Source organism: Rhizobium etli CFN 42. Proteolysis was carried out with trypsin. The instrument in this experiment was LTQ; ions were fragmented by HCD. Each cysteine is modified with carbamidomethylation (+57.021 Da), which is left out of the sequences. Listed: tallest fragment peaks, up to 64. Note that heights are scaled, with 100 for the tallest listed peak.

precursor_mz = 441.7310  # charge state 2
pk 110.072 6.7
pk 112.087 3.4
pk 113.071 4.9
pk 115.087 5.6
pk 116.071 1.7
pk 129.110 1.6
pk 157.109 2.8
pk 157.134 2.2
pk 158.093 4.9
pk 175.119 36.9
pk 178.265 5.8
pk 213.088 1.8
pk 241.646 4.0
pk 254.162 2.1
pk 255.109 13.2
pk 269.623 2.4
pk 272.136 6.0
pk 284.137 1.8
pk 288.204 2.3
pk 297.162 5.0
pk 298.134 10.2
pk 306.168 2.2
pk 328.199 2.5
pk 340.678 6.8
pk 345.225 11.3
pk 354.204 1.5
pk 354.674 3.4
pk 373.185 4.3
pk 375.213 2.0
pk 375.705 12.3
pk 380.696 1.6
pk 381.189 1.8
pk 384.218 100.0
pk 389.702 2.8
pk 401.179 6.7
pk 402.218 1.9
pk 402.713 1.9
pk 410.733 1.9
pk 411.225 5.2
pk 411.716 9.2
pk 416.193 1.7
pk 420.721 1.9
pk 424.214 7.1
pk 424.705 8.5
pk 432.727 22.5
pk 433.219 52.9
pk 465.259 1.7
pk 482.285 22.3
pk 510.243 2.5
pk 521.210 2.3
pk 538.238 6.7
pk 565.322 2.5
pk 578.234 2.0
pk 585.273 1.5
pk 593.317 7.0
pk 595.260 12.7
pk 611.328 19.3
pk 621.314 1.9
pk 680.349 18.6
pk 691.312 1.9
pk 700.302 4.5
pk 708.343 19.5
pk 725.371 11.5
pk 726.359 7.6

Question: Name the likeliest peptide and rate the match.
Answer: DREHGLR
How sure: 99%

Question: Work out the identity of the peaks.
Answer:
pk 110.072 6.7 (immonium H)
pk 112.087 3.4 (immonium R-NH3)
pk 113.071 4.9 (unknown)
pk 115.087 5.6 (unknown)
pk 116.071 1.7 (unknown)
pk 129.110 1.6 (unknown)
pk 157.109 2.8 (y1-H2O)
pk 157.134 2.2 (unknown)
pk 158.093 4.9 (y1-NH3)
pk 175.119 36.9 (y1)
pk 178.265 5.8 (unknown)
pk 213.088 1.8 (unknown)
pk 241.646 4.0 (y4^2)
pk 254.162 2.1 (unknown)
pk 255.109 13.2 (b2-NH3)
pk 269.623 2.4 (b4^2)
pk 272.136 6.0 (b2)
pk 284.137 1.8 (unknown)
pk 288.204 2.3 (y2)
pk 297.162 5.0 (y5-H2O^2)
pk 298.134 10.2 (b5^2)
pk 306.168 2.2 (y5^2)
pk 328.199 2.5 (y3-NH3)
pk 340.678 6.8 (unknown)
pk 345.225 11.3 (y3)
pk 354.204 1.5 (unknown)
pk 354.674 3.4 (b6^2)
pk 373.185 4.3 (a3)
pk 375.213 2.0 (y6-H2O^2)
pk 375.705 12.3 (y6-NH3^2)
pk 380.696 1.6 (unknown)
pk 381.189 1.8 (unknown)
pk 384.218 100.0 (y6^2)
pk 389.702 2.8 (unknown)
pk 401.179 6.7 (b3)
pk 402.218 1.9 (unknown)
pk 402.713 1.9 (unknown)
pk 410.733 1.9 (unknown)
pk 411.225 5.2 (unknown)
pk 411.716 9.2 (unknown)
pk 416.193 1.7 (unknown)
pk 420.721 1.9 (unknown)
pk 424.214 7.1 (unknown)
pk 424.705 8.5 (unknown)
pk 432.727 22.5 (precursor-H2O^2)
pk 433.219 52.9 (precursor-NH3^2)
pk 465.259 1.7 (y4-NH3)
pk 482.285 22.3 (y4)
pk 510.243 2.5 (a4)
pk 521.210 2.3 (b4-NH3)
pk 538.238 6.7 (b4)
pk 565.322 2.5 (unknown)
pk 578.234 2.0 (b5-NH3)
pk 585.273 1.5 (unknown)
pk 593.317 7.0 (y5-H2O)
pk 595.260 12.7 (b5)
pk 611.328 19.3 (y5)
pk 621.314 1.9 (unknown)
pk 680.349 18.6 (a6)
pk 691.312 1.9 (b6-NH3)
pk 700.302 4.5 (unknown)
pk 708.343 19.5 (b6)
pk 725.371 11.5 (unknown)
pk 726.359 7.6 (unknown)